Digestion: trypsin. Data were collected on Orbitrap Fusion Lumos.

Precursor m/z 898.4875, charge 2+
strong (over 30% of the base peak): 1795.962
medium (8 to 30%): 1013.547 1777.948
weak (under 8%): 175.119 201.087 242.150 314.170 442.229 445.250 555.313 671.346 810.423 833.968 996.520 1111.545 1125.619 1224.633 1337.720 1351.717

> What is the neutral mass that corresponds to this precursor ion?
It is 1794.960 Da, since (m/z − 1.00728) × 2 gives that value.

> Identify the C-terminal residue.
Arginine, symbol R.

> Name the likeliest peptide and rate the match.
EALQLLDSVRPEAQAR
Estimated probability: 99%

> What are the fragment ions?
ion	m/z
y1	175.12
b2	201.09
b3	314.17
b4	442.23
y4	445.25
b5	555.31
y6	671.35
y7-NH3	810.42
y15++	833.97
y9-NH3	996.52
y9	1013.55
y10-NH3	1111.55
b10	1125.62
y11-NH3	1224.63
y12-NH3	1337.72
b12	1351.72
precursor	1795.96